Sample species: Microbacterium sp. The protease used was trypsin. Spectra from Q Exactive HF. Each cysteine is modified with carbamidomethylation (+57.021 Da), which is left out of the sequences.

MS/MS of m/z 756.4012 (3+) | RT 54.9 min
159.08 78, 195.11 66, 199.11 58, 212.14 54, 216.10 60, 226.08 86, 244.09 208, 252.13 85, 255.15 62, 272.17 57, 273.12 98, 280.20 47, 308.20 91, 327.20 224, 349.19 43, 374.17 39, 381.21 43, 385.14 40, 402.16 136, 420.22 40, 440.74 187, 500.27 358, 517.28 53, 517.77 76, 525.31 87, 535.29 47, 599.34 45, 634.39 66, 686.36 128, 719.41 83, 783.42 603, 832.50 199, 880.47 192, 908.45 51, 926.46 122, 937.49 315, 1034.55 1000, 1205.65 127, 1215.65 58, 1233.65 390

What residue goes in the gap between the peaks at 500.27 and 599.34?
Subtraction gives 99.07, which matches the residue mass of valine (V) (99.07).

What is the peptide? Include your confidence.
SANEPTKPTPPIPGPPSVPMPR (confident)

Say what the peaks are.
y10 at 1034.55; y7 at 783.42; b12 at 1233.65; y4 at 500.27; y9 at 937.49; int PTK at 327.20; int NE at 244.09; y8 at 880.47; y8^2 at 440.74; b4 at 402.16; y6 at 686.36; a12 at 1205.65; b9 at 926.46; b3 at 273.12; int PPI at 308.20; int PTKPT at 525.31; int NE-H2O at 226.08; int PGP at 252.13; b2 at 159.08; y10^2 at 517.77; int PP at 195.11; y2-NH3 at 255.15; int NE-CO at 216.10; int PT at 199.11; b12-H2O at 1215.65; y2 at 272.17; b9-H2O at 908.45; int PGPPSV at 535.29; y5 at 599.34; int PPSV at 381.21; int PGPP at 349.19; b4-NH3 at 385.14; a4 at 374.17

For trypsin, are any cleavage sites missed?
None present.

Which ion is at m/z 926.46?
m/z 926.46 is b9: the first 9 residues (SANEPTKPT), charge 1+.